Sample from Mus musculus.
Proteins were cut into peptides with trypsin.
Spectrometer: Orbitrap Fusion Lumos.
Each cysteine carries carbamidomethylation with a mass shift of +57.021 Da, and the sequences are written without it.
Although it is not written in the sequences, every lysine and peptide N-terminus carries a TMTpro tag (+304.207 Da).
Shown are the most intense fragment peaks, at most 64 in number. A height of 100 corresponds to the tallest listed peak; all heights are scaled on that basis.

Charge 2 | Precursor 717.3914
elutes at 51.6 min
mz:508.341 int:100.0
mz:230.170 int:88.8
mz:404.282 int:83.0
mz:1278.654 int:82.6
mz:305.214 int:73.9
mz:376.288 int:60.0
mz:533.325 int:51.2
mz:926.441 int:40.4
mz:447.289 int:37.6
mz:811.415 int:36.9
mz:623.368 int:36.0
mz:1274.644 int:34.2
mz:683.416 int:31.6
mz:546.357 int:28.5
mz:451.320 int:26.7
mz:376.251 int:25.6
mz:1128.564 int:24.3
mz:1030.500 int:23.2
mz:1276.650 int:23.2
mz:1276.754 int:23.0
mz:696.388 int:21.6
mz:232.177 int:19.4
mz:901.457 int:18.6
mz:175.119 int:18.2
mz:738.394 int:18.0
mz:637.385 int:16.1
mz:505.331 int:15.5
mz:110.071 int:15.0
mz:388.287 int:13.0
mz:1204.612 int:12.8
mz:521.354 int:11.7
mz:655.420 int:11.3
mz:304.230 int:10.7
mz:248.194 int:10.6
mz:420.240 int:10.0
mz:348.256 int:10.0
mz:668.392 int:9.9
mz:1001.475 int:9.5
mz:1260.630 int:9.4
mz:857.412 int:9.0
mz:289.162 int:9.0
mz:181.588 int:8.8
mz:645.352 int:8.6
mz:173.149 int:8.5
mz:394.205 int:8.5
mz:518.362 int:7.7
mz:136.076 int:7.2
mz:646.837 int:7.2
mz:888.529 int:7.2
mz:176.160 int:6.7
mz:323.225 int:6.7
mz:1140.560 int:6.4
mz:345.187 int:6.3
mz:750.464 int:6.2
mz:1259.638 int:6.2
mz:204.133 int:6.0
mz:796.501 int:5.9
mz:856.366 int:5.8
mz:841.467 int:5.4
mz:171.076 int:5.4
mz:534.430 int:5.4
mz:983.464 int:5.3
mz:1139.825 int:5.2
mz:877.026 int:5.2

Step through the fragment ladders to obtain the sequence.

Taking the precursor at m/z 717.3914 with its charge of 2+, we get a neutral mass of 1432.768 Da.

y series | from C-terminus | start H2O + H+ (19.018):
y1 451.320: +432.302 = K(+304.21)
y2 508.341: +57.021 = G
y3 623.368: +115.027 = tentatively D
y4 738.394: +115.026 = D
y5 901.457: +163.063 = Y
y6 1030.500: +129.043 = E
Remainder from the last y ion to MH+: 403.28 = V with the terminal +304.21

b ions in order from the N-terminus, measured from a proton (1.007):
b1 404.282: +403.275 = V with the terminal +304.21
b2 533.325: +129.043 = E
b3 696.388: +163.063 = Y
b4 811.415: +115.027 = D
b5 926.441: +115.026 = tentatively D
b6 983.464: +57.023 = G
MH+ - H2O - last b ion: 432.30 = K(+304.21)

What the steps support is VEYD(115.026 Da)GK; they leave the rest open.

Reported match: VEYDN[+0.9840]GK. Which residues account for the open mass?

The gap of 115.026 is N[+0.9840], calculated 115.027.
Calculated mass 1432.770 Da; observed 1432.768 Da.

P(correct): 99%
Interpreted peaks:
508.341 → y2
404.282 → b1
305.214 → cleaved tag
376.288 → a1
533.325 → b2
926.441 → b5
811.415 → b4
623.368 → y3
451.320 → y1
1030.500 → y6
696.388 → b3
901.457 → y5
738.394 → y4
505.331 → a2
668.392 → a3
136.076 → immonium Y
983.464 → b6